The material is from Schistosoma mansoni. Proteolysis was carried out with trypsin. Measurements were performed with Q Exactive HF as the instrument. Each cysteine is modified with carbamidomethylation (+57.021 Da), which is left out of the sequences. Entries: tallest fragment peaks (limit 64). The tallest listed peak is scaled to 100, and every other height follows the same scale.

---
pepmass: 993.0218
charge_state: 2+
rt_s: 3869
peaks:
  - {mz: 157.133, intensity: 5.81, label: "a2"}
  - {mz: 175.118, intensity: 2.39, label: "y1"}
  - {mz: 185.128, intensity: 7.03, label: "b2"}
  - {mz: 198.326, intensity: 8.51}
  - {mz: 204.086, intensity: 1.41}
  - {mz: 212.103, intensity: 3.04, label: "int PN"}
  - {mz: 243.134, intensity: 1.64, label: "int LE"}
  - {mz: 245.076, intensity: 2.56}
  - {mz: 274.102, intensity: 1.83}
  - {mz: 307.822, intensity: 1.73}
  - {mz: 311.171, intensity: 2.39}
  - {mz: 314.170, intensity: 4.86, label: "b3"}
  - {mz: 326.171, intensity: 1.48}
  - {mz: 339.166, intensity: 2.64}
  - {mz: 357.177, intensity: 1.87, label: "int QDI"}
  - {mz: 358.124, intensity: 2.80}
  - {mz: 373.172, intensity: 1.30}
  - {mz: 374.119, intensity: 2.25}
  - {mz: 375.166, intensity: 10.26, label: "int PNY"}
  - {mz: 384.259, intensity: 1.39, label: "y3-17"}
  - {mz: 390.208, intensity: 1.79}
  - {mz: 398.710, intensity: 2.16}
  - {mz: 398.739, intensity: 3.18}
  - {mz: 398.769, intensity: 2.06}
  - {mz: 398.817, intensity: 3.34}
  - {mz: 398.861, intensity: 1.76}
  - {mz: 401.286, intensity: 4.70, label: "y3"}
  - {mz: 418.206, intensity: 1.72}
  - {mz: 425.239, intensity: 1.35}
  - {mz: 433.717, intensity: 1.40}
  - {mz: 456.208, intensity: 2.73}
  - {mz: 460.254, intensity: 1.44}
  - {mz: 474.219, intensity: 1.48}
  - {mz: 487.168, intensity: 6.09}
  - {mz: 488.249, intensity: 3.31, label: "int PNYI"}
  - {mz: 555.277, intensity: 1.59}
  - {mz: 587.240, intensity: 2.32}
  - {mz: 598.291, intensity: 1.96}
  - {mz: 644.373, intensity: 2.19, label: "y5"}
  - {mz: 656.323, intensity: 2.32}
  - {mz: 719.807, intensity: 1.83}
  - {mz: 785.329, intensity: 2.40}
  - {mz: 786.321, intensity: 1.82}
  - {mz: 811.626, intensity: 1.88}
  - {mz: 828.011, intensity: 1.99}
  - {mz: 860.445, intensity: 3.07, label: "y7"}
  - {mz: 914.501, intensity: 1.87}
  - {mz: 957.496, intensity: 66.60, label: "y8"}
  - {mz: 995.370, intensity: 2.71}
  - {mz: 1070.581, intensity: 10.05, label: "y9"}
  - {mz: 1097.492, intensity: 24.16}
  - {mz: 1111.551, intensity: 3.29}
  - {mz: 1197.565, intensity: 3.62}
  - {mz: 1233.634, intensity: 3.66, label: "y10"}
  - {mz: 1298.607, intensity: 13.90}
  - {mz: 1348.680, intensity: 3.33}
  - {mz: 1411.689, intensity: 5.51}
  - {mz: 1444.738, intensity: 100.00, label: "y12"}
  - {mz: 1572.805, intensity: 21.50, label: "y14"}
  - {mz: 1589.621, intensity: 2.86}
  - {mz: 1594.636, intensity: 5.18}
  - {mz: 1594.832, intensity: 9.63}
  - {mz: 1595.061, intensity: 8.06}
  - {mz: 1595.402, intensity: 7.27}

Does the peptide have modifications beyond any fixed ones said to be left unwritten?
No, none.

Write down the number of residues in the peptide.
Length: 18 residues.

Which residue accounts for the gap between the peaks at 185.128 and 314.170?
The gap equals 129.042 and corresponds to glutamate (E), which has a residue mass of 129.043.

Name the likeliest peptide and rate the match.
ALEVGAPNYIPSEQDILR
Certainty: 99%

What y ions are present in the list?
y1, y3, y5, y7, y8, y9, y10, y12 and y14.